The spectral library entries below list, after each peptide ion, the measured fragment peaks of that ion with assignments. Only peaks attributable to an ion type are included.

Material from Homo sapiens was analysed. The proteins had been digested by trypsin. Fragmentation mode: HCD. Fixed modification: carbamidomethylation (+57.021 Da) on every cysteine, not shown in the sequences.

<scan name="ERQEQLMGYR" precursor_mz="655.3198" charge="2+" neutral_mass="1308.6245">
<mass>136.075 158.092 175.119 269.123 321.156 338.181 378.177 395.203 397.181 414.206 509.222 526.244 543.250 590.799 639.319 646.315 646.812 767.384 784.403 896.426 915.443 972.459 1024.483</mass>
<abundance>57 88 290 179 81 55 102 226 62 50 77 188 69 790 71 817 1000 229 98 194 88 173 208</abundance>
<ann>"imm Y" "y(1)-NH3" "y(1)" "b(2)-NH3" "y(2)-NH3" "y(2)" "y(3)-NH3" "y(3)" "b(3)-NH3" "b(3)" "y(4)-NH3" "y(4)" "b(4)" "y(9)^2" "y(5)" "prec-H2O^2" "prec-NH3^2" "y(6)" "b(6)" "y(7)" "b(7)" "b(8)" "y(8)"</ann>
</scan>
Assignment confidence: 0.99

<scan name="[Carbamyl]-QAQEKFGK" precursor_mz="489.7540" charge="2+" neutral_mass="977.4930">
<mass>84.045 84.082 101.072 101.108 102.056 120.081 129.103 130.087 144.077 147.113 172.072 186.124 187.108 204.134 226.083 243.109 311.134 329.144 351.203 354.140 359.698 360.191 387.201 404.220 405.214 461.290 462.235 479.298 481.241 483.184 590.330 608.340 718.385 719.376 736.402 807.434</mass>
<abundance>596 654 467 61 123 116 1000 234 486 308 750 118 73 458 224 504 100 70 485 158 45 76 35 45 100 35 34 197 108 35 102 251 42 155 76 173</abundance>
<ann>"imm E-H2O" "imm K-NH3" "imm Q" "imm K" "imm E" "imm F" "y(1)-H2O" "y(1)-NH3" "a(1)" "y(1)" "b(1)" "y(2)-H2O" "y(2)-NH3" "y(2)" "b(2)-NH3" "b(2)" "int. AQE-H2O" "int. AQE" "y(3)" "b(3)-NH3" "y(6)-H2O^2" "y(6)-NH3^2" "int. EKF-H2O" "y(7)^2" "int. EKF" "y(4)-H2O" "int. EKFG" "y(4)" "prec-NH3^2" "b(4)-NH3" "y(5)-H2O" "y(5)" "y(6)-H2O" "y(6)-NH3" "y(6)" "y(7)"</ann>
</scan>
Assignment confidence: 0.99

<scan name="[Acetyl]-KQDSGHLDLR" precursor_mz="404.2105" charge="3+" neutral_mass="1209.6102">
<mass>143.117 158.093 167.093 175.119 195.088 201.123 229.117 271.176 282.118 282.146 288.203 299.172 327.190 348.160 355.701 366.178 390.211 398.538 399.216 414.196 448.220 456.730 462.218 511.754 512.248 516.314 520.757 540.241 558.253 653.372 695.312 710.393 797.424 912.463</mass>
<abundance>48 28 13 167 22 19 12 43 13 24 1000 69 114 68 83 33 13 22 130 40 34 219 41 104 291 289 39 11 30 62 28 63 80 12</abundance>
<ann>"a(1)" "y(1)-NH3" "int. GH-CO" "y(1)" "int. GH" "int. LD-CO" "int. LD" "a(2)" "int. SGH" "b(2)-NH3" "y(2)" "b(2)" "y(5)^2" "b(6)^2" "y(6)^2" "int. HLD" "y(7)-H2O^2" "prec-NH3^3" "y(7)^2" "b(3)" "y(8)-NH3^2" "y(8)^2" "b(8)^2" "y(9)-H2O^2" "y(9)-NH3^2" "y(4)" "y(9)^2" "b(5)-H2O" "b(5)" "y(5)" "b(6)" "y(6)" "y(7)" "y(8)"</ann>
</scan>
Assignment confidence: 0.98

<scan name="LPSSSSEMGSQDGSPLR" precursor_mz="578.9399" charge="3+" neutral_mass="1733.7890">
<mass>127.051 145.062 175.120 183.150 198.089 199.073 211.145 216.099 217.083 244.094 254.114 256.154 272.126 280.167 288.205 331.126 359.158 368.231 377.698 385.257 404.159 454.282 511.302 529.312 541.266 575.234 626.329 644.340 660.326 670.314 688.320 754.390 772.399 819.364 841.420 848.384 859.432 876.384 898.443 916.461 945.411 1029.487</mass>
<abundance>40 75 265 114 62 71 95 95 37 72 77 97 36 61 77 36 40 43 75 141 37 184 1000 491 66 97 851 434 78 116 363 173 92 56 111 39 54 50 153 53 52 45</abundance>
<ann>"int. GS-H2O" "int. GS" "y(1)" "a(2)" "int. SQ-H2O" "int. SE-H2O" "b(2)" "int. SQ" "int. SE" "int. QD" "int. PSS-H2O" "y(5)-H2O^2" "int. PSS" "b(3)-H2O" "y(2)" "int. SQD" "int. PSSS" "y(3)-NH3" "y(7)-H2O^2" "y(3)" "int. MGSQ" "y(4)-H2O" "y(5)-H2O" "y(5)" "b(6)-H2O" "int. PSSSSE" "y(6)-H2O" "y(6)" "a(7)" "b(7)-H2O" "b(7)" "y(7)-H2O" "y(7)" "b(8)" "y(8)-H2O" "a(9)" "y(8)" "b(9)" "y(9)-H2O" "y(9)" "b(10)-H2O" "y(10)-H2O"</ann>
</scan>
Assignment confidence: 0.99

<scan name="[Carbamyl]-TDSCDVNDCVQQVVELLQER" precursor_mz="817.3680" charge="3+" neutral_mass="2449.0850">
<mass>133.044 145.061 175.119 242.078 243.134 248.069 257.125 276.066 304.162 329.110 345.089 347.122 363.098 390.110 415.190 432.220 489.178 545.305 622.180 658.390 787.429 886.501 985.568 1096.607 1113.623 1241.682</mass>
<abundance>156 84 291 415 127 131 144 195 173 107 125 184 78 203 78 400 160 486 129 497 633 1000 427 88 421 287</abundance>
<ann>"imm C(cam)" "b(1)" "y(1)" "b(2)-H2O" "int. EL" "int. SC" "int. QQ" "int. CD" "y(2)" "b(3)-H2O" "int. DSC-H2O" "b(3)" "int. DSC" "int. NDC" "y(3)-NH3" "y(3)" "int. CDVN" "y(4)" "b(5)" "y(5)" "y(6)" "y(7)" "y(8)" "y(9)-NH3" "y(9)" "y(10)"</ann>
</scan>
Assignment confidence: 0.99

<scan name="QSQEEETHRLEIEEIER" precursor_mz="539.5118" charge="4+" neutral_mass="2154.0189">
<mass>158.092 175.119 188.103 198.087 199.071 213.087 215.139 216.098 231.098 241.082 243.134 258.109 259.093 286.151 287.135 304.162 326.145 327.130 400.219 417.245 441.904 455.189 456.172 528.277 536.294 546.288 554.242 584.231 593.825 653.347 657.321 662.354 675.337 675.806 703.873 712.878 713.270 732.346 768.395 777.399 788.415 796.870 832.915 841.921 897.436 897.937 906.442 917.457 961.960 1030.542</mass>
<abundance>122 1000 94 274 293 208 119 324 169 301 120 79 204 82 135 541 114 164 59 685 83 189 57 197 62 821 104 145 353 102 244 580 589 312 130 714 70 59 132 457 284 64 136 349 81 104 317 141 72 146</abundance>
<ann>"y(1)-NH3" "y(1)" "a(2)" "b(2)-H2O" "b(2)-NH3" "int. ET-H2O" "int. LE-CO" "b(2)" "int. ET" "int. EE-H2O" "int. LE" "int. QE" "int. EE" "y(2)-H2O" "y(2)-NH3" "y(2)" "b(3)-H2O" "b(3)-NH3" "y(3)-NH3" "y(3)" "y(10)^3" "b(4)-H2O" "b(4)-NH3" "y(4)-H2O" "int. HRLE" "y(4)" "b(9)-H2O^2" "b(5)-H2O" "y(9)^2" "y(10)-H2O^2" "y(5)-H2O" "y(10)^2" "y(5)" "b(11)-NH3^2" "y(11)-H2O^2" "y(11)^2" "b(6)-H2O" "b(12)-NH3^2" "y(12)-H2O^2" "y(12)^2" "y(6)" "b(13)-NH3^2" "y(13)-H2O^2" "y(13)^2" "y(14)-H2O^2" "y(14)-NH3^2" "y(14)^2" "y(7)" "y(15)-NH3^2" "y(8)"</ann>
</scan>
Assignment confidence: 0.99